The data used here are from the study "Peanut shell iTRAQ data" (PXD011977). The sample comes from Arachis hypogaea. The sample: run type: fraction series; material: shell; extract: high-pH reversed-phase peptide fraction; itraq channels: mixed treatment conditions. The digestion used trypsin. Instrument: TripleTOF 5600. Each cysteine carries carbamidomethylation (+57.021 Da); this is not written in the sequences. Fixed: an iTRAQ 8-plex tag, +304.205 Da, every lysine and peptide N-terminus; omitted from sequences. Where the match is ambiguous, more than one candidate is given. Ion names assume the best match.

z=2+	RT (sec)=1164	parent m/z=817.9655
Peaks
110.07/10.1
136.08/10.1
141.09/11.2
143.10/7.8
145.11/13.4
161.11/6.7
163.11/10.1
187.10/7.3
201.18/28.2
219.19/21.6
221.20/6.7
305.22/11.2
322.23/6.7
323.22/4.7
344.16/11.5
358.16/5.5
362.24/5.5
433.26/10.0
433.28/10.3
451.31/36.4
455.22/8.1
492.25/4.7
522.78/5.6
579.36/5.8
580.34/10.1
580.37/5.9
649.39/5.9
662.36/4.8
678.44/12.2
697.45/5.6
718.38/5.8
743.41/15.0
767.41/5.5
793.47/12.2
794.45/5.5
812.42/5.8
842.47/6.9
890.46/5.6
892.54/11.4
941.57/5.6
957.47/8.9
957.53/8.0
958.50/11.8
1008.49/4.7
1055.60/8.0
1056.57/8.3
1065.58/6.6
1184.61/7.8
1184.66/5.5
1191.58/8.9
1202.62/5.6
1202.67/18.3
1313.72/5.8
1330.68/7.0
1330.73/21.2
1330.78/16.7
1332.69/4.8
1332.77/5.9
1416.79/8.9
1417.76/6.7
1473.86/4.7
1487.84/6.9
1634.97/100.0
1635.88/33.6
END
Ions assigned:
* 451.31 = y1
* 580.37 = y2
* 793.47 = y4
* 892.54 = y5
* 1202.67 = y7
* 580.34 = b2
* 743.41 = b3
* 842.47 = b4
* 1055.60 = b6
* 1184.61 = b7
* 1184.66 = y7-H2O
* 136.08 = immonium Y
Likeliest peptide: QFYVNVEK
Estimated confidence: 65%
Not ruled out: QFYVDVQK - 5%